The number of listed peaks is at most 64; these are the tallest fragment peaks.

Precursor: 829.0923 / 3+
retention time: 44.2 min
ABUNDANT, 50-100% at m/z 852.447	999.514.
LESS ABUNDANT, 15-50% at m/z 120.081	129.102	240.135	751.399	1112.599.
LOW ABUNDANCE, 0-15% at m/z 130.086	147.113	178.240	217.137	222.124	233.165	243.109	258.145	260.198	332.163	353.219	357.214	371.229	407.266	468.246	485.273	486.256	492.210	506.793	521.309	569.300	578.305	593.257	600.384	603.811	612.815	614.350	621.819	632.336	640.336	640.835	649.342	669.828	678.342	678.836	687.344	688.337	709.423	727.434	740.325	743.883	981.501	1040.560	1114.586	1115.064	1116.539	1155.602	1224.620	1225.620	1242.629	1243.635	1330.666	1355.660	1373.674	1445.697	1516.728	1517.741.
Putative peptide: EKIDKLNQADSMIFTTENFLK (confident, 99%)
Calculated mass: 2484.2570 Da
Share of listed intensity explained: 83%
From protein: Chaperone protein DnaK (dnaK, A0A2G8I9B2)
Protein's organism: Prevotella intermedia
Order not fixed by the main ion series: E1-K2, N7-Q8, T16-E17
Ion assignments: 147.11 y1 | 260.20 y2 | 407.27 y3 | 521.31 y4 | 751.40 y6 | 852.45 y7 | 999.51 y8 | 1112.60 y9 | 1243.64 y10 | 1330.67 y11 | 1445.70 y12 | 1516.73 y13 | 258.15 b2 | 371.23 b3 | 486.26 b4 | 614.35 b5 | 727.43 b6 | 485.27 b8++ | 1155.60 b10 | 578.31 b10++ | 1242.63 b11 | 621.82 b11++ | 1373.67 b12 | 687.34 b12++ | 743.88 b13++ | 129.10 y1-H2O | 130.09 y1-NH3 | 632.34 y5-H2O | 981.50 y8-H2O | 240.14 b2-H2O | 353.22 b3-H2O | 468.25 b4-H2O | 709.42 b6-H2O | 569.30 b10-H2O++ | 1224.62 b11-H2O | 612.82 b11-H2O++ | 1355.66 b12-H2O | 678.34 b12-H2O++ | 243.11 internal NQ | 332.16 internal SMI | 357.21 internal KID | 492.21 internal TENF | 120.08 F immonium | 1225.62 b11-H2O isotope | 1517.74 y13 isotope

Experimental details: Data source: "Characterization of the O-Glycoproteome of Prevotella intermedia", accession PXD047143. Taxonomy: Prevotella intermedia ATCC 25611 = DSM 20706. Recorded for this sample: strain: ATCC 25611. For digestion, trypsin was used. MS instrument: Orbitrap Fusion Lumos | fragmentation: HCD.